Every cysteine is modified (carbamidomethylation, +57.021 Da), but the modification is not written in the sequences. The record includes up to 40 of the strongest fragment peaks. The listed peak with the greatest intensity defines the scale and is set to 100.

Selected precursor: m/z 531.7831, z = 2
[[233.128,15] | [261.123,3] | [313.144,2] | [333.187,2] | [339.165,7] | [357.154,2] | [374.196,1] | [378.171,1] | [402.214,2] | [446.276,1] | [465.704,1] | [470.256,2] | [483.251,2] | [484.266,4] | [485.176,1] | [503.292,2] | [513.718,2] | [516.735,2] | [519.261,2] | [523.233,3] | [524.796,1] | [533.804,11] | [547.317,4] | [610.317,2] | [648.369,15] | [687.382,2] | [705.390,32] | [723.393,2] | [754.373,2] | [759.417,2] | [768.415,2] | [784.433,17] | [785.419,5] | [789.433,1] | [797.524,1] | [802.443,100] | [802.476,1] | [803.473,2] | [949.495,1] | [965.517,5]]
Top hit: PYPGTTLGTR
Match confidence: 99%
Could also be: none in contention
Mods: none
Precursor neutral mass: 1061.552 Da
Residues the ladder does not order: G8-R10
Assignments: 333.187 (y3); 446.276 (y4); 547.317 (y5); 648.369 (y6); 705.390 (y7); 802.443 (y8); 965.517 (y9); 483.251 (y9(2+)); 261.123 (b2); 687.382 (y7-H2O); 784.433 (y8-H2O); 785.419 (y8-NH3); 233.128 (a2)

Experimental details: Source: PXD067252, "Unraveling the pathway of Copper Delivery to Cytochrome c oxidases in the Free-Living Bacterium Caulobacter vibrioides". This one is from Caulobacter vibrioides NA1000. Recorded for this sample: strain: NA1000; material: whole cells. Peptides were produced with trypsin as the protease. Note that the instrument was timsTOF Pro.